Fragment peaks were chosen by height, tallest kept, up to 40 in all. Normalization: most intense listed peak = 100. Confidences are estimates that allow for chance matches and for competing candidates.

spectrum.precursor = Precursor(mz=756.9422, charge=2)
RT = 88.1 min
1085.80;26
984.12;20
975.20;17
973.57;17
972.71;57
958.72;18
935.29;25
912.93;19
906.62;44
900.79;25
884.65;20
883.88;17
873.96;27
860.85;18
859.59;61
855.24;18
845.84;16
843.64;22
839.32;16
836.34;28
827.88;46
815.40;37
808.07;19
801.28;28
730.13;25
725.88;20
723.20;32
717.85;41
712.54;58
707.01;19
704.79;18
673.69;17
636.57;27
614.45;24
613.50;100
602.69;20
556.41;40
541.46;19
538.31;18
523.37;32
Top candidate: EIGKILFVGPPGTGK, 90%
PTMs: none | Calculated monoisotopic mass: 1511.8712 Da | Precursor error: -0.9 ppm | Intensity explained: 42% | Bond coverage: 6 of 14 | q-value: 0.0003
Annotated peaks:
523.37	b5-H2O+
541.46	b5+
556.41	y6+
613.50	y7+
614.45	y7+ M+1
636.57	b6-H2O+
712.54	y8+
859.59	y9+
900.79	b8+
972.71	y10+
973.57	y10+ M+1
1085.80	y11+

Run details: The sample is from Haloferax volcanii. Conditions of this sample: material: cytoplasmic extract, nickel affinity eluate; extract: His6-tag co-affinity isolation, tryptic digest. Protein digestion was performed with trypsin. Peptides were fragmented with CID and the spectra were recorded on LTQ Orbitrap Velos. MS2 resolution: low (0.5 m/z tolerance).